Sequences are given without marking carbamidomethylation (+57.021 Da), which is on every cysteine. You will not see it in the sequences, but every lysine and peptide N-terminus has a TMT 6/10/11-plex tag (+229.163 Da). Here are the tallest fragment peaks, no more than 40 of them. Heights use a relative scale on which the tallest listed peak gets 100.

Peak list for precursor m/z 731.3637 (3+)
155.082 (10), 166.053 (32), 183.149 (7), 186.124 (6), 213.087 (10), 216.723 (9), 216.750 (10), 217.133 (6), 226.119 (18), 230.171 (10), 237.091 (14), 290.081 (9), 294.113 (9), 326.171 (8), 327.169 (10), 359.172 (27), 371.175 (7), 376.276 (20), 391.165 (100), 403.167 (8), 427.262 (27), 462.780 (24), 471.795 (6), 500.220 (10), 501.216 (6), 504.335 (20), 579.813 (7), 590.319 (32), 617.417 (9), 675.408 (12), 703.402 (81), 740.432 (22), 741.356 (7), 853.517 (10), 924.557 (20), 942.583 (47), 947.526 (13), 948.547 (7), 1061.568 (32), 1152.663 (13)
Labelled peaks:
- 155.08: internal PG
- 166.05: y1
- 226.12: internal QP
- 230.17: whole tag
- 237.09: y2
- 290.08: internal CE
- 294.11: y3
- 327.17: y4-CH4SO
- 359.17: internal PFN
- 371.18: internal CIP
- 391.17: y4
- 403.17: internal LCE
- 500.22: internal PLCE
- 590.32: b3
- 675.41: a4
- 703.40: b4
- 947.53: b6
- 1061.57: b7
Peptide call: SLCIPFNPLCELQPGAM[Oxidation], almost certain
Molecular formula: C93[13C]4H155N22[15N]O28S3 | Monoisotopic mass: 2191.0679 Da | Share of listed intensity explained: 59% | Cleavages seen: 8 of 16 | Neutral mass: 2191.069 Da | Residues whose order the peaks leave open: S1-C3, P5-F6, P8-Q13

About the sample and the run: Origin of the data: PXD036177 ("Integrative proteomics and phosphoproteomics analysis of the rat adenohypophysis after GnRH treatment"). Species of origin: Rattus norvegicus. The proteins underwent trypsin digestion. Data were collected with HCD fragmentation on Q Exactive HF.